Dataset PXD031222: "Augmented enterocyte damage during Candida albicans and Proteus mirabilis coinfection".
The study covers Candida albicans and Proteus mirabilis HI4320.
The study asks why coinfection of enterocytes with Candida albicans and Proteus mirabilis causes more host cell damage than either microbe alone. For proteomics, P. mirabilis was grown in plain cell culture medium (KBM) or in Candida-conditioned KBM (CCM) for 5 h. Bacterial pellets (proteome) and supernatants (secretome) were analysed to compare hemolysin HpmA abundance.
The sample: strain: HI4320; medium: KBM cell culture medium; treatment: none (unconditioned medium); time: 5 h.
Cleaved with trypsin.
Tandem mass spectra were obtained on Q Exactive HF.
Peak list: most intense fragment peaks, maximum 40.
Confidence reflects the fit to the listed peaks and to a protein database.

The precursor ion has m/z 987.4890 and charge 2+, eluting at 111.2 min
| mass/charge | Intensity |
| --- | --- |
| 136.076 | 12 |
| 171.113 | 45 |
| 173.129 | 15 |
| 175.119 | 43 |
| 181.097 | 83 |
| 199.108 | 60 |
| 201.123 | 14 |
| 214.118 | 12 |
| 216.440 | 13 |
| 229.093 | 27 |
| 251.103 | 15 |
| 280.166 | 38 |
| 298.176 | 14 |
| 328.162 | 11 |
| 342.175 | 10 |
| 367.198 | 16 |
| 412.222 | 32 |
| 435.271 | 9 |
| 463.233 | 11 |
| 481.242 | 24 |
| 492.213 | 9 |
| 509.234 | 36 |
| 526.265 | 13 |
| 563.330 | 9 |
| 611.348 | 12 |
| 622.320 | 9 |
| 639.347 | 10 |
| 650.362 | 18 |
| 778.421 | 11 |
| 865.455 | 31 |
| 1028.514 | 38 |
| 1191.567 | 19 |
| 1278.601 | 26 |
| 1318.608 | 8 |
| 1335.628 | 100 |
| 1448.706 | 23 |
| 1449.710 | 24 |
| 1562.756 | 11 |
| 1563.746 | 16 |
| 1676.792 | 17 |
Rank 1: PTVNNLGSYYSQSQFLR
P(correct): 99%
Also possible: none
Intensity explained: 92% | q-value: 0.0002 | Taxon: Proteus mirabilis | Precursor neutral mass: 1972.963 Da | Order taken from the database: P1-T2, F15-L16
Marked peaks: {"y1": 175.119, "y3": 435.271, "y4": 563.330, "y5": 650.362, "y6": 778.421, "y7": 865.455, "y8": 1028.514, "y9": 1191.567, "y10": 1278.601, "y11": 1335.628, "y12": 1448.706, "y13": 1562.756, "y14": 1676.792, "b2": 199.108, "b3": 298.176, "b4": 412.222, "b5": 526.265, "b6": 639.347, "y11-NH3": 1318.608, "b2-H2O": 181.097, "b3-H2O": 280.166, "b5-NH3": 509.234, "b6-NH3": 622.320, "a2": 171.113, "a6": 611.348, "TV-CO internal": 173.129, "TV internal": 201.123, "VN internal": 214.118, "NN internal": 229.093, "SY internal": 251.103, "VNN internal": 328.162, "NNL internal": 342.175, "Y immonium": 136.076, "y12 M+1": 1449.710, "y13 M+1": 1563.746}